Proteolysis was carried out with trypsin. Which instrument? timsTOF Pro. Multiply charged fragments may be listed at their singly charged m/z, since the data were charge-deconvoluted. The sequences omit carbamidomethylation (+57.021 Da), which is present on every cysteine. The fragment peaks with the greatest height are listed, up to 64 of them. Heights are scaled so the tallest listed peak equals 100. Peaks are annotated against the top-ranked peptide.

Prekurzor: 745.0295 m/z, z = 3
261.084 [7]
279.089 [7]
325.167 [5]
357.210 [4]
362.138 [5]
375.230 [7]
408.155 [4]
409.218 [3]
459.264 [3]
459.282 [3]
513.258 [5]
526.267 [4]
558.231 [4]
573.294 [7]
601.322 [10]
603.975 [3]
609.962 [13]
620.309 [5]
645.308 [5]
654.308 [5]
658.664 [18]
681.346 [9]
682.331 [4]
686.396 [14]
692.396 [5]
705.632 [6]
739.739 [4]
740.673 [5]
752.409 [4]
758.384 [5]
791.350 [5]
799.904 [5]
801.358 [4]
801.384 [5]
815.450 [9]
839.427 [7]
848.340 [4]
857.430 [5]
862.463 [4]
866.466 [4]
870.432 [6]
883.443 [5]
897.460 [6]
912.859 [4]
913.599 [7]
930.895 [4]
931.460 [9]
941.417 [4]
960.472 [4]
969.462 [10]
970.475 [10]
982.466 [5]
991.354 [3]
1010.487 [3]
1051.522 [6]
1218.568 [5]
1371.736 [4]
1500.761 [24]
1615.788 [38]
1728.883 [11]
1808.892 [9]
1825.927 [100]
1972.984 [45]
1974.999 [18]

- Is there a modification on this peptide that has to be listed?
  Yes, this peptide has deamidation on N6.

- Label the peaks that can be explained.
  b3	408.155
y4	459.264
y10++	573.294
y6	686.396
y7	815.450
b8	941.417
y18++	1051.522
y13	1500.761
y14	1615.788
y15	1728.883
y16-NH3	1808.892
y16	1825.927
y17	1972.984

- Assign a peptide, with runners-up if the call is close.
  - MEFPLN(+0.98)AHFSKDEVQNAVR	firm

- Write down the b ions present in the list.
  b3 and b8.